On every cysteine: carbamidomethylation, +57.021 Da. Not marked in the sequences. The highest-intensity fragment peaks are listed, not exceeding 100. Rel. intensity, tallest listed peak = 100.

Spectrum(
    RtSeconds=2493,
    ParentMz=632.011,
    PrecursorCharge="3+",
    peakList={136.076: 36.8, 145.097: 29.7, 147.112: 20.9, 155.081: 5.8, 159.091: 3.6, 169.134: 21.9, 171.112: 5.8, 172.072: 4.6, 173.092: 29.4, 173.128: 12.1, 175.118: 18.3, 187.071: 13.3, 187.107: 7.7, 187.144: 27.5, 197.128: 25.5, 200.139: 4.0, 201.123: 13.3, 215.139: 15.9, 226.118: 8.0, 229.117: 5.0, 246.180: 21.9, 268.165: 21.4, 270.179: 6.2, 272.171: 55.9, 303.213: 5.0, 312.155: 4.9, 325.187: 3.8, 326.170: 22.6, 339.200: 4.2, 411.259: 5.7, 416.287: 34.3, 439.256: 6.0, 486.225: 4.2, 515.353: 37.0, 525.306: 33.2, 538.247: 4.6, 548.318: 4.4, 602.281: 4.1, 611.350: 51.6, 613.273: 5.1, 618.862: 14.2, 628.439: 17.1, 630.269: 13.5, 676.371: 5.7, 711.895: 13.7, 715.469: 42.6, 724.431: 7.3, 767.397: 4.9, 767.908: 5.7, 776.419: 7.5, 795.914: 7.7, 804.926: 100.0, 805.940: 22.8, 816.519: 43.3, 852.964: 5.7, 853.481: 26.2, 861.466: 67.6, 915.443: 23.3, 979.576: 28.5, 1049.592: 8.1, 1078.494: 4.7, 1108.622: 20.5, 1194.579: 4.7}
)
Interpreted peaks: y1+ = 147.11 | y2+ = 246.18 | y4+ = 416.29 | y5+ = 515.35 | y6+ = 628.44 | y7+ = 715.47 | y8+ = 816.52 | y9+ = 979.58 | y10+ = 1108.62 | y11++ = 618.86 | y12++ = 676.37 | y13++ = 711.90 | y14++ = 776.42 | y15++ = 804.93 | y16++ = 861.47 | b2+ = 173.09 | b9+ = 915.44 | b10+ = 1078.49 | y14-NH3++ = 767.91 | y15-H2O++ = 795.91 | y16-NH3++ = 852.96 | b2-H2O+ = 155.08 | b3-H2O+ = 268.17 | b4-H2O+ = 325.19 | a2+ = 145.10 | int(LG) = 171.11 | int(SI-CO) = 173.13 | int(GE) = 187.07 | int(TL-CO) = 187.14 | int(TL-H2O) = 197.13 | int(SI) = 201.12 | int(TL) = 215.14 | int(IVG) = 270.18 | immonium Y = 136.08
Best candidate: ATLGEADKEYTSIVGLVK (confidence 0.99)
Formula: C84H140N20O29 | Matched intensity: 67% | Bond coverage: 15 of 17 | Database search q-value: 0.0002 | Measured neutral mass: 1893.011 Da | Residues the ladder does not order: A1-T2, G15-L16

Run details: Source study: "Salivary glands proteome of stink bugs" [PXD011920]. Experimental condition: material: salivary glands (mature females); extract: soluble protein, trypsin digest. Proteins were digested with trypsin. Data were collected on Q Exactive Plus.